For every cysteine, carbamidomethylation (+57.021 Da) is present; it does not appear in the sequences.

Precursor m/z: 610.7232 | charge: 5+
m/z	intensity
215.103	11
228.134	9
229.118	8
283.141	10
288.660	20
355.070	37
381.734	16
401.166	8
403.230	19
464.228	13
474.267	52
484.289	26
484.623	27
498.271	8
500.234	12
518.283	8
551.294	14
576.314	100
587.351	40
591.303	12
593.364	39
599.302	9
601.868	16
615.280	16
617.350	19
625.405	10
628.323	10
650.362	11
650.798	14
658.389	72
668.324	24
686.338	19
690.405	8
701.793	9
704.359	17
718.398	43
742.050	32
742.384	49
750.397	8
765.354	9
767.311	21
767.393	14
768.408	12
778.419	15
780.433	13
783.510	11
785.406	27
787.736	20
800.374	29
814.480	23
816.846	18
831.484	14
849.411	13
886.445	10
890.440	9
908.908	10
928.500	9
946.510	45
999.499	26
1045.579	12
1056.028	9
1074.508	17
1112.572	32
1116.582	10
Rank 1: SREFESIHNEAIADLRELLHIPANFK
Match confidence: 90%
Calculated monoisotopic mass: 3048.5781 Da
Precursor mass error: +0.5 ppm
Intensity explained: 32%
Bond coverage: 8 of 25
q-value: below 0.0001
From protein: Phosphoserine aminotransferase (serC, Q0KDI3)
Protein positions: 73-98
Organism: Cupriavidus necator
Neutral mass: 3048.580 Da
Order not fixed by the main ion series: S1-I7, H8-E10, I12-D14, L15-L18, P22-K26
Assignments: y5 (576.314), y5++ (288.660), y12+++ (484.289), b7 (849.411), b10++ (615.280), b11++ (650.798), b14++ (800.374), b18++ (1056.028), b18+++ (704.359), b19++ (1112.572), b19+++ (742.050), b20+++ (787.736), PAN internal (283.141), y12+++ iso1 (484.623), b19+++ iso1 (742.384)

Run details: The analysed material came from Cupriavidus necator H16. The sample: strain: H16 (DSM 428); genome: GCA_000009285.2; material: whole cells; setting: chemostat steady state; medium: minimal medium, ammonium limitation (fructose carbon source); dilution rate: 0.20 per hour. The peptides come from proteins digested with trypsin. Spectra were acquired by HCD fragmentation; the instrument was Q Exactive HF.